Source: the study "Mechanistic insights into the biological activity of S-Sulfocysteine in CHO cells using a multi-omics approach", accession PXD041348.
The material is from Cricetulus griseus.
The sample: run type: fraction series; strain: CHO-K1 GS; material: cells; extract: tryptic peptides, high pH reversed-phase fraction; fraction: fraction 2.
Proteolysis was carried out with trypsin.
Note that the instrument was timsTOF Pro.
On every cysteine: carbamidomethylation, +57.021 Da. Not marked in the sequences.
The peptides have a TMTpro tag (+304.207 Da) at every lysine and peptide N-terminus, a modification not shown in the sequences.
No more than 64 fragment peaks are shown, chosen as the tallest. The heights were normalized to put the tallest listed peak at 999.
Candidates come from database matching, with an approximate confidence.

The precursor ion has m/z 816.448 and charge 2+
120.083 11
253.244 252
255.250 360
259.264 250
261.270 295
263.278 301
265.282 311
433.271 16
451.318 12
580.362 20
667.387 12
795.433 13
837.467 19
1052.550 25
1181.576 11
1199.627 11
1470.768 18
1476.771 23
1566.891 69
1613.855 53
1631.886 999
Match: QFSQQEEK - 90%
Mods: only the fixed ones; Calculated mass: 1630.8812 Da; Share of listed intensity explained: 37%; Bonds covered: 4 of 7; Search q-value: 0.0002; Observed mass: 1630.881 Da; Order not fixed by the main ion series: F2-Q4, Q5-E6
Fragment matches:
- Imm-F, 120.083
- b1, 433.271
- y1, 451.318
- y2, 580.362
- b4, 795.433
- y4, 837.467
- b6, 1052.550
- b7, 1181.576
- y7, 1199.627
- p, 1631.886